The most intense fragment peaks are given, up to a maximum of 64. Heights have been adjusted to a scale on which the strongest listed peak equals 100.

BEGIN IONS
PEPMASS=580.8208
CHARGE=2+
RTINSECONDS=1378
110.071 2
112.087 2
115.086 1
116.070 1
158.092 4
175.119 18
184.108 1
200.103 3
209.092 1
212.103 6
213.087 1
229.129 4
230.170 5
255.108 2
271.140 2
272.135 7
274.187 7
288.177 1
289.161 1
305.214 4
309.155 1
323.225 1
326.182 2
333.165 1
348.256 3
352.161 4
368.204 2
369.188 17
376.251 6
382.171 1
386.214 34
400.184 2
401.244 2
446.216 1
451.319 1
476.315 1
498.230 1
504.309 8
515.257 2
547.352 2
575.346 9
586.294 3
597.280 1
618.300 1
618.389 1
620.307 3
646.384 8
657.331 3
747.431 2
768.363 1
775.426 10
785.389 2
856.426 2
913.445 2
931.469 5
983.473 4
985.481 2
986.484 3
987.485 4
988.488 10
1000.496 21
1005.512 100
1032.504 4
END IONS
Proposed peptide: [TMTpro]-AQAAEPNR
Confidence in the match: 99%
Modifications: a TMTpro tag on the N-terminus | Formula: C42[13C]7H82N14[15N]2O16 | Organism: Mus musculus | Observed mass: 1159.627 Da | Stretches of unproven order: none
Ion assignments:
112.087,R-NH3 immonium
158.092,y1-NH3
175.119,y1
271.140,QAA internal
272.135,y2-NH3
289.161,y2
305.214,cleaved tag
348.256,a1
368.204,y3-H2O
369.188,y3-NH3
376.251,b1
386.214,y3
400.184,QAAE internal
476.315,a2
498.230,y4-NH3
504.309,b2
515.257,y4
547.352,a3
575.346,b3
586.294,y5
618.389,a4
646.384,b4
657.331,y6
747.431,a5
768.363,y7-NH3
775.426,b5
785.389,y7

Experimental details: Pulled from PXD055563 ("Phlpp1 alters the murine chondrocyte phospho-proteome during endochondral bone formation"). The sample under study is from Mus musculus. Experimental condition: material: chondrocytes; extract: total protein (unenriched); fraction: 03. The sample was digested using trypsin. Mass spectrometer: Orbitrap Fusion Lumos.